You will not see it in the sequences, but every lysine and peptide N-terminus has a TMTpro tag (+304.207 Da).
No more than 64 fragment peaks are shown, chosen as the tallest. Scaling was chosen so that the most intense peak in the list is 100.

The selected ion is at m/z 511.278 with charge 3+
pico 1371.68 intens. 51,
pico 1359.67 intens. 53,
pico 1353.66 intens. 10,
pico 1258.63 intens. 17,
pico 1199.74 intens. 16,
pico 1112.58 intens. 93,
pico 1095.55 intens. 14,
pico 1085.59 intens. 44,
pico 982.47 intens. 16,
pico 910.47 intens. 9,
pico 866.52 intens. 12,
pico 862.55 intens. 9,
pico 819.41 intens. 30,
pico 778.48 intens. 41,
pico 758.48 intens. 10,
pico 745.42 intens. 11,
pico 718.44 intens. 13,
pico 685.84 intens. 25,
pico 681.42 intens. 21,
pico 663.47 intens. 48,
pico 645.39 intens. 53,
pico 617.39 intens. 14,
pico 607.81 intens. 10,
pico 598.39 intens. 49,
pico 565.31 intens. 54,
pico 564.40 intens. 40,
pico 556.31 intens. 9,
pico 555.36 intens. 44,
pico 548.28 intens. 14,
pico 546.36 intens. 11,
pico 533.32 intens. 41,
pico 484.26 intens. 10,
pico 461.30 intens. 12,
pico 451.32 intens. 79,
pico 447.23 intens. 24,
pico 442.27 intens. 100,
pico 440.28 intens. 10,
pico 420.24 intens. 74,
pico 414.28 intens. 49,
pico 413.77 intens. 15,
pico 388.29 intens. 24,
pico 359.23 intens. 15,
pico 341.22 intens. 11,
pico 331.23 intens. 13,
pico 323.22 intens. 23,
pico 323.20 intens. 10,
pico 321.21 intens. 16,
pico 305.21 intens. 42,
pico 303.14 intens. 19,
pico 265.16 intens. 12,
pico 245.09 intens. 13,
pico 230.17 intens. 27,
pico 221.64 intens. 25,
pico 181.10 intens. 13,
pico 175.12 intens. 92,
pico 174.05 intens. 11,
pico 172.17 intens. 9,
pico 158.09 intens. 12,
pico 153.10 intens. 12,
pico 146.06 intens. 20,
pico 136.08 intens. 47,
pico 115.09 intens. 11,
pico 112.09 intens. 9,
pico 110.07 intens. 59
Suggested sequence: DLYRDTW[Trp->Kynurenin]VR
Assignment confidence: 90%
PTMs: oxidation to kynurenine on W7
Theoretical neutral mass: 1530.8115 Da
Explained intensity: 33%
Protein match: Mitochondrial fission process protein 1 (Mtfp1, Q9CRB8)
Location: 12-20
Organism: Mus musculus
Observed mass: 1530.812 Da
Residues whose order the peaks leave open: Y3-D5, T6-W7
Labelled peaks:
pico 1371.68 intens. 51 [?],
pico 1359.67 intens. 53 [?],
pico 1353.66 intens. 10 [?],
pico 1258.63 intens. 17 [b7],
pico 1199.74 intens. 16 [?],
pico 1112.58 intens. 93 [y8],
pico 1095.55 intens. 14 [y8-NH3],
pico 1085.59 intens. 44 [?],
pico 982.47 intens. 16 [y7-NH3],
pico 910.47 intens. 9 [?],
pico 866.52 intens. 12 [?],
pico 862.55 intens. 9 [?],
pico 819.41 intens. 30 [y6-NH3],
pico 778.48 intens. 41 [?],
pico 758.48 intens. 10 [?],
pico 745.42 intens. 11 [?],
pico 718.44 intens. 13 [?],
pico 685.84 intens. 25 [?],
pico 681.42 intens. 21 [?],
pico 663.47 intens. 48 [?],
pico 645.39 intens. 53 [?],
pico 617.39 intens. 14 [?],
pico 607.81 intens. 10 [?],
pico 598.39 intens. 49 [?],
pico 565.31 intens. 54 [y4],
pico 564.40 intens. 40 [?],
pico 556.31 intens. 9 [?],
pico 555.36 intens. 44 [?],
pico 548.28 intens. 14 [y4-NH3],
pico 546.36 intens. 11 [?],
pico 533.32 intens. 41 [b2],
pico 484.26 intens. 10 [b5++],
pico 461.30 intens. 12 [?],
pico 451.32 intens. 79 [?],
pico 447.23 intens. 24 [y3-NH3],
pico 442.27 intens. 100 [?],
pico 440.28 intens. 10 [?],
pico 420.24 intens. 74 [b1],
pico 414.28 intens. 49 [?],
pico 413.77 intens. 15 [?],
pico 388.29 intens. 24 [?],
pico 359.23 intens. 15 [?],
pico 341.22 intens. 11 [?],
pico 331.23 intens. 13 [?],
pico 323.22 intens. 23 [?],
pico 323.20 intens. 10 [?],
pico 321.21 intens. 16 [?],
pico 305.21 intens. 42 [tag ion],
pico 303.14 intens. 19 [?],
pico 265.16 intens. 12 [?],
pico 245.09 intens. 13 [?],
pico 230.17 intens. 27 [?],
pico 221.64 intens. 25 [?],
pico 181.10 intens. 13 [?],
pico 175.12 intens. 92 [y1],
pico 174.05 intens. 11 [?],
pico 172.17 intens. 9 [?],
pico 158.09 intens. 12 [y1-NH3],
pico 153.10 intens. 12 [?],
pico 146.06 intens. 20 [?],
pico 136.08 intens. 47 [immonium Y],
pico 115.09 intens. 11 [?],
pico 112.09 intens. 9 [immonium R-NH3],
pico 110.07 intens. 59 [?]

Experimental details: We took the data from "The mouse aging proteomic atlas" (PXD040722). Species of origin: Mus musculus. Recorded for this sample: strain: C57BL/6J; genotype: wild type; mixed in run: ages 6, 15, 24 and 30 months. Protein cleavage by trypsin. Which instrument? Orbitrap Fusion Lumos.